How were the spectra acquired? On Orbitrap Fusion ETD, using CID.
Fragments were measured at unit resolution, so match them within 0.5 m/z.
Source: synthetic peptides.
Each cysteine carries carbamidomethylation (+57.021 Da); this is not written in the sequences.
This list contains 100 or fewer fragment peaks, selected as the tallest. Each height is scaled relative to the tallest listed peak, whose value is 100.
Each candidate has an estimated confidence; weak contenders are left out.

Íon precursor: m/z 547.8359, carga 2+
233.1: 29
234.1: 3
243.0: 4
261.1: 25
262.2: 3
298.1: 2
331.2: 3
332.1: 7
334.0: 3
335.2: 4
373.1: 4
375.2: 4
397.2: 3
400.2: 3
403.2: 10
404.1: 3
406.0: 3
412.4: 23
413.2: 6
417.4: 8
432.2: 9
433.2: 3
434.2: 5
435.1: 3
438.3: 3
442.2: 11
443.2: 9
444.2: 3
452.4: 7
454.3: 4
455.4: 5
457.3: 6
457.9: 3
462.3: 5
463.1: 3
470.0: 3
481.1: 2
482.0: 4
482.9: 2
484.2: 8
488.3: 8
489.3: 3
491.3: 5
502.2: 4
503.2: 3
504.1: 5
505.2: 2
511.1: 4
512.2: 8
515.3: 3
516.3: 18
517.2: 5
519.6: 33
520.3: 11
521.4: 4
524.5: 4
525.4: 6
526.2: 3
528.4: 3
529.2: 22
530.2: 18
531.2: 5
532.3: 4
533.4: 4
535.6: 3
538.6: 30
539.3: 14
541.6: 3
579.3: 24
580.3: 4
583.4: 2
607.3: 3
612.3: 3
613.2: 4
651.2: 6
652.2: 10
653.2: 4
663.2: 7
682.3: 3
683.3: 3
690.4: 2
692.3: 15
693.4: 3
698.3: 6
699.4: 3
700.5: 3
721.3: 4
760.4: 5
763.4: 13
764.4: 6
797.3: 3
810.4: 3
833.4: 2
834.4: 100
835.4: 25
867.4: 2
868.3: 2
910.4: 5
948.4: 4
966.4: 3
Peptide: FIAALFTIAK - almost certain, 99%
Modifications: none
Theoretical neutral mass: 1093.6536 Da
Share of listed intensity explained: 45%
Backbone bonds with an ion: 7 of 9
Specificity: one end was not made by the enzyme
Order not shown by the fragments: F1-I2, I8-A9
Ion assignments:
| m/z | ion |
|---|---|
| 331.2 | y3 |
| 432.2 | y4 |
| 579.3 | y5 |
| 692.3 | y6 |
| 763.4 | y7 |
| 834.4 | y8 |
| 261.1 | b2 |
| 332.1 | b3 |
| 403.2 | b4 |
| 516.3 | b5 |
| 663.2 | b6 |
| 948.4 | b9 |
| 243.0 | b2-H2O |
| 233.1 | a2 |
| 375.2 | a4 |
| 538.6 | parent-H2O²⁺ |
| 404.1 | b4 iso1 |
| 433.2 | y4 iso1 |
| 517.2 | b5 iso1 |
| 580.3 | y5 iso1 |
| 693.4 | y6 iso1 |
| 835.4 | y8 iso1 |